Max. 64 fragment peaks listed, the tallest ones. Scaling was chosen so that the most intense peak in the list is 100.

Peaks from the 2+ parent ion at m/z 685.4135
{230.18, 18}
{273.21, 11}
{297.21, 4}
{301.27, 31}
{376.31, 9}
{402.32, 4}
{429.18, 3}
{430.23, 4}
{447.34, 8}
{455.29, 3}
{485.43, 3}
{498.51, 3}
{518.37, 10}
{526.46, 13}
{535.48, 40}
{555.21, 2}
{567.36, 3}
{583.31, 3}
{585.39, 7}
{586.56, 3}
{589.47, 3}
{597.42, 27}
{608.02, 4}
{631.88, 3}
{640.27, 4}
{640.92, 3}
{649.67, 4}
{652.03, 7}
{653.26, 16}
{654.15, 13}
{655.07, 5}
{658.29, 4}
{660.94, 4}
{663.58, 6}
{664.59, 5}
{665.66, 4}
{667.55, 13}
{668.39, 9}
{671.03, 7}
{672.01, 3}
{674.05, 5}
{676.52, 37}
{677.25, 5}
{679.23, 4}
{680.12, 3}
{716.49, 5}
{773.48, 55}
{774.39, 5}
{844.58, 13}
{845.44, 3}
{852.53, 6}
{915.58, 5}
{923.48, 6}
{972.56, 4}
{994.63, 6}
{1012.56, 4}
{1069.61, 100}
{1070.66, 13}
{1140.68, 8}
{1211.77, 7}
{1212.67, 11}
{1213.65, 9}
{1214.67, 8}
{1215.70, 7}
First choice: [+229.1629]-APGAAPSAAAK[+229.1629]
Estimated confidence: almost certain
Other possibilities: none
Modified residues: a TMT 6/10/11-plex tag on the N-terminus and a TMT 6/10/11-plex tag on K11 | Elemental formula: C55[13C]8H106N14[15N]2O17 | Matched intensity: 57% | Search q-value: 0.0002 | Taxon: Homo sapiens | Neutral mass: 1368.812 Da
Identified fragments: {"376.31": "y1", "447.34": "y2", "518.37": "y3", "589.47": "y4", "773.48": "y6", "844.58": "y7", "915.58": "y8", "972.56": "y9", "1069.61": "y10", "535.48": "y10^2+", "301.27": "b1", "455.29": "b3", "526.46": "b4", "597.42": "b5", "852.53": "b8", "923.48": "b9", "994.63": "b10", "273.21": "a1", "774.39": "y6 isotope", "845.44": "y7 isotope", "1070.66": "y10 isotope"}

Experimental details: The sample material stems from Homo sapiens. The peptides result from digestion with trypsin. Recorded with CID fragmentation (instrument: Orbitrap Fusion Lumos). Low-resolution MS/MS; allow 0.5 m/z on fragment masses.